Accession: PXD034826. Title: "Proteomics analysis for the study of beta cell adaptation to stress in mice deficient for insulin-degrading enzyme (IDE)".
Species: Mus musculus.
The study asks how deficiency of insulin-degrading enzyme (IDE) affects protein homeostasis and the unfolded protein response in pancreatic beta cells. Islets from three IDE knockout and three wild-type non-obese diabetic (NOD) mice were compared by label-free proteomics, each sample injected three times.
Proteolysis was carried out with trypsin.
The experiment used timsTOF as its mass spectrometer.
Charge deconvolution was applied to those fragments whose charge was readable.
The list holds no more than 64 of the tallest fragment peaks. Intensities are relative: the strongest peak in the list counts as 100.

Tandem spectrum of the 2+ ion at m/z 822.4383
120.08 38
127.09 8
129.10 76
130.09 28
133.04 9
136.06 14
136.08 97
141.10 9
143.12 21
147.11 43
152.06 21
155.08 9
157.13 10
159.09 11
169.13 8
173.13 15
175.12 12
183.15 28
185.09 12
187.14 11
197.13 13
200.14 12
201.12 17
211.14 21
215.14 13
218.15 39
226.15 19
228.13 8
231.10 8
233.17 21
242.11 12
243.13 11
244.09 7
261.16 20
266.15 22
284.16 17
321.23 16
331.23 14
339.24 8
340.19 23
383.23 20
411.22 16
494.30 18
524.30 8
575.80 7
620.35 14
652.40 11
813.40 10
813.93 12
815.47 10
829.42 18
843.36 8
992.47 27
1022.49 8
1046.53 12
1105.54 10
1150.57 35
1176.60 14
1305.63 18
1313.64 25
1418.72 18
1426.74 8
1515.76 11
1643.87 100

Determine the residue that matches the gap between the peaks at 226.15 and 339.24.
That is a gap of 113.09, so it matches leucine or isoleucine (L/I) (residue mass 113.08).

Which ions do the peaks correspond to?
y1 +K (147.11), y2 +A (218.15), y3 +L (331.23), y4 +Y (494.30), y7 +GYD (829.42), y8 +Y (992.47), y10 +AL (1176.60), y11 +E (1305.63), y12 +L (1418.72), y13 +P (1515.76), b2 +KP (226.15), b3 +L (339.24), b6 +EAL (652.40), b7 +Y (815.47), b10 +GYD (1150.57), b10++ (575.80), b11 +Y (1313.64), b12 +L (1426.74), y1-H2O (129.10), y1-NH3 (130.09), y2-H2O (200.14), y2-NH3 (201.12), b3-H2O (321.23), precursor-NH3++ (813.93), precursor (1643.87), internal-PL-CO (183.15), internal-PL (211.14), internal-LE-CO (215.14), internal-LE (243.13), internal-PLE (340.19), internal-PLEA (411.22), internal-PLEAL (524.30), imm Y (136.08)

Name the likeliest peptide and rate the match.
KPLEALYGYDYLAK (99%)

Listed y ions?
y1, y2, y3, y4, y7, y8, y10, y11, y12 and y13.

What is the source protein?
Serine hydrolase BPHL (Bphl, Q8R164), residues 191 to 204.

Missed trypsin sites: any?
It has none.